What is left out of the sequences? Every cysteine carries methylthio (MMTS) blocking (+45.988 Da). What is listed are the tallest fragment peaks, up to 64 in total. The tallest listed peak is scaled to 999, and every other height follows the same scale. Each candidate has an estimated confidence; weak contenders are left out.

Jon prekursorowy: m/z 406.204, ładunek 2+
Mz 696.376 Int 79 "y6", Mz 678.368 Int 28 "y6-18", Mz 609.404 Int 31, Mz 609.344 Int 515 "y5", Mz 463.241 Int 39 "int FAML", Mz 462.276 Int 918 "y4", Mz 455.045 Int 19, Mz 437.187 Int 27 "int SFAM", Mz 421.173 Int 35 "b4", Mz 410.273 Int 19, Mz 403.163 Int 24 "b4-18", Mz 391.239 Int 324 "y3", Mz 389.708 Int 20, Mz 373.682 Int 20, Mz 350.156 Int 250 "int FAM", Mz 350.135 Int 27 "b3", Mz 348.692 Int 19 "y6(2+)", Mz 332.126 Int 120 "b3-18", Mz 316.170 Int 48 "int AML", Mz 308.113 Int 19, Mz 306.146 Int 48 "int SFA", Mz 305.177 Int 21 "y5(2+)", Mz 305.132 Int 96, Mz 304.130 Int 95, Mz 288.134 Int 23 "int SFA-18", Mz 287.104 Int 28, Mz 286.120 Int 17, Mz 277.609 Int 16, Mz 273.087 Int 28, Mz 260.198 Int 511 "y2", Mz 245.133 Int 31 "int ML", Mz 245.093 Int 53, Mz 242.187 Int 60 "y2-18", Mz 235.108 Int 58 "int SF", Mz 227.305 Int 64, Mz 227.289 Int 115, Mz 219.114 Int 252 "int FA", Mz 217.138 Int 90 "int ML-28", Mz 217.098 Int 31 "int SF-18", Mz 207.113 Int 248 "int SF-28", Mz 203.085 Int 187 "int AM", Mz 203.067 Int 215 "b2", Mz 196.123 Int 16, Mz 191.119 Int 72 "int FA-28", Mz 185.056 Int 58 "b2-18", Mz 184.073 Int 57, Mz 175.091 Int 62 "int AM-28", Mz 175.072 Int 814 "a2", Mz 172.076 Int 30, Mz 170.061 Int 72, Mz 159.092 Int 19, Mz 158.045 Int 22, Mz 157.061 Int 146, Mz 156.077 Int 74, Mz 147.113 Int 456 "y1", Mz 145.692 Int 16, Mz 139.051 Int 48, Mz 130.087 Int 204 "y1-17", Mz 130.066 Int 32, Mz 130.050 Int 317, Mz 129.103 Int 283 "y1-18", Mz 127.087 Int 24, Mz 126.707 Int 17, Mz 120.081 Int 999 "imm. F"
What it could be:
1. DSFAMLK, probability 0.99
PTMs: none
Chemical formula: C36H58N8O11S
Matched intensity: 82%
Backbone bonds with an ion: 6 of 6
Observed mass: 810.393 Da

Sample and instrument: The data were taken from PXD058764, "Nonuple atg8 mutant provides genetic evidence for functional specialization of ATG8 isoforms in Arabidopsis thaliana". The biological material was derived from Arabidopsis thaliana. The study tests whether the nine ATG8 isoforms of Arabidopsis thaliana have specialised functions, using a nonuple atg8 mutant complemented with single isoforms. Proximity labelling proteomics (TurboID fused to ATG8A or ATG8H, with TurboID alone as control) in seedlings under nitrogen starvation or control medium identifies isoform-specific interactors. Recorded for this sample: strain: Col-0; material: seedlings, 7-day-old; extract: streptavidin pull-down of biotinylated proteins, on-bead trypsin digest. The protein sample was treated with trypsin for digestion. Spectra from Orbitrap Exploris 480, fragmentation method HCD.